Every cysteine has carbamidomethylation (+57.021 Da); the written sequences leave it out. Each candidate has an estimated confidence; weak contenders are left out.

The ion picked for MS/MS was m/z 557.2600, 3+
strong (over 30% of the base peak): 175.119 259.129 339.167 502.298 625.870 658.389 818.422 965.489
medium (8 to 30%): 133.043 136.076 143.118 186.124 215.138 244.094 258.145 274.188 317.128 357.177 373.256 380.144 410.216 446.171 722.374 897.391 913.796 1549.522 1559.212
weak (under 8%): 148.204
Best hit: ENLCSTFCK[Formyl]EVVR (0.90)
PTMs: formylation on K9; Formula: C69H112N20O24S2; Backbone bonds with an ion: 9 of 12; Protein's organism: Bos taurus
Annotated peaks: 658.39: y5; 502.30: y4; 818.42: y6; 965.49: y7; 175.12: y1; 339.17: b3-18; 446.17: int. CK[Formyl]E; 373.26: y3; 274.19: y2; 244.09: b2; 133.04: immonium C(cam); 357.18: b3; 317.13: int. CK[Formyl]

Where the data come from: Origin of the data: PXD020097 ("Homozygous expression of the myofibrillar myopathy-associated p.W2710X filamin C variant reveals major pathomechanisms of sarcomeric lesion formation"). The biological material was derived from Mus musculus. The sample: material: soleus muscle fiber sarcoplasm, laser-microdissected; extract: tryptic digest. Digestion protease: trypsin. The instrument was Q Exactive.